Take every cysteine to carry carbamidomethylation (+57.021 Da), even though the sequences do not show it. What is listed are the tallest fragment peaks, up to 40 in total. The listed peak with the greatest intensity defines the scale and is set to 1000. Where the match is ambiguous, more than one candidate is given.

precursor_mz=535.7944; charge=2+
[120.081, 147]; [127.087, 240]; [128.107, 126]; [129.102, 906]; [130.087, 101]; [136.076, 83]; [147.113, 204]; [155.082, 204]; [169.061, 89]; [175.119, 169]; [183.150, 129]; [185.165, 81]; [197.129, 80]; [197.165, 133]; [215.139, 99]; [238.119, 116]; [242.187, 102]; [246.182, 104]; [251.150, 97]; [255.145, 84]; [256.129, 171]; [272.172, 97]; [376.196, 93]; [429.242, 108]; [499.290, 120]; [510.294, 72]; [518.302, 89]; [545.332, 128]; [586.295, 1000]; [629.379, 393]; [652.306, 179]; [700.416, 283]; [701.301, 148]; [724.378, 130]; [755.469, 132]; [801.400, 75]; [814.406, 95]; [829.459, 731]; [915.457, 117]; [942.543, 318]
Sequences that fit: {"EGEPIALDVK": "good, 90%"}
Modifications: none
Observed mass: 1069.574 Da
Order not shown by the fragments: E1-E3, P4-I5, A6-D8
Ion assignments:
m/z 129.102: y1-H2O
m/z 130.087: y1-NH3
m/z 147.113: y1
m/z 169.061: b2-H2O
m/z 246.182: y2
m/z 545.332: y5
m/z 755.469: y7
Likely interfering peptide: KIEAPFIPR (2+), giving y1 175.119, b2 242.187, y2 272.172, y5 629.379, y6 700.416, y7 829.459, y8 942.543

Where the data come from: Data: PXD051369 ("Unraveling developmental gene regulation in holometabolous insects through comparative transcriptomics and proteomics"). The origin of the sample is Bombyx mori. Sample conditions: material: whole animal; time: pupa, day 3 post-pupation; stage: pupa. Digest: trypsin. Setup: Orbitrap Exploris 480, HCD.